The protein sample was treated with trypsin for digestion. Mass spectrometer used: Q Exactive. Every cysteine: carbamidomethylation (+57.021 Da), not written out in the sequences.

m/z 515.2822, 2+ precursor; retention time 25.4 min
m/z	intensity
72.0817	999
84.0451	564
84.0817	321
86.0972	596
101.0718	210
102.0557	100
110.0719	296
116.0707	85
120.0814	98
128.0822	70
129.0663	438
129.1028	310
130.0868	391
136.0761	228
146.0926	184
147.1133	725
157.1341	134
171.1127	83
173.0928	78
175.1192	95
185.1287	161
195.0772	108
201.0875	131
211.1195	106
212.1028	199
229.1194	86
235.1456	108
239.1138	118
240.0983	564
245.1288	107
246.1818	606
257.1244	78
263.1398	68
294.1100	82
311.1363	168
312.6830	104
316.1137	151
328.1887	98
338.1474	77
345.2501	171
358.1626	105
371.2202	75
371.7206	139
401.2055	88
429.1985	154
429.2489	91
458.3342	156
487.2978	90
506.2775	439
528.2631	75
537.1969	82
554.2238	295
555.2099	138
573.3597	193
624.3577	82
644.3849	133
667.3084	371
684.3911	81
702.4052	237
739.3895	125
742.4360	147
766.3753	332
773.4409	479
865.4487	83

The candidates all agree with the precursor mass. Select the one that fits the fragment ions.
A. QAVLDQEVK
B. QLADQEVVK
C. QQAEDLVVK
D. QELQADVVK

C; QQAEDLVVK. Matched b and y ion counts: 2 for A, 3 for B, 8 for C and 3 for D.

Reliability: 0.99
Fragment assignments: 72.0817 = imm V, 84.0451 = imm E-H2O, 84.0817 = imm K-NH3, 86.0972 = imm L/I, 101.0718 = a1, 102.0557 = imm E, 129.1028 = y1-H2O, 130.0868 = y1-NH3, 147.1133 = y1, 173.0928 = AE-CO internal, 201.0875 = AE internal, 229.1194 = DL internal, 239.1138 = b2-H2O, 240.0983 = b2-NH3, 246.1818 = y2, 257.1244 = b2, 311.1363 = b3-NH3, 316.1137 = AED internal, 328.1887 = DLV internal, 345.2501 = y3, 358.1626 = EDL internal, 429.1985 = AEDL internal, 458.3342 = y4, 506.2775 = p-H2O^2, 554.2238 = b5-H2O, 555.2099 = b5-NH3, 573.3597 = y5, 667.3084 = b6-H2O, 684.3911 = y6-H2O, 702.4052 = y6, 766.3753 = b7-H2O, 773.4409 = y7, 865.4487 = b8-H2O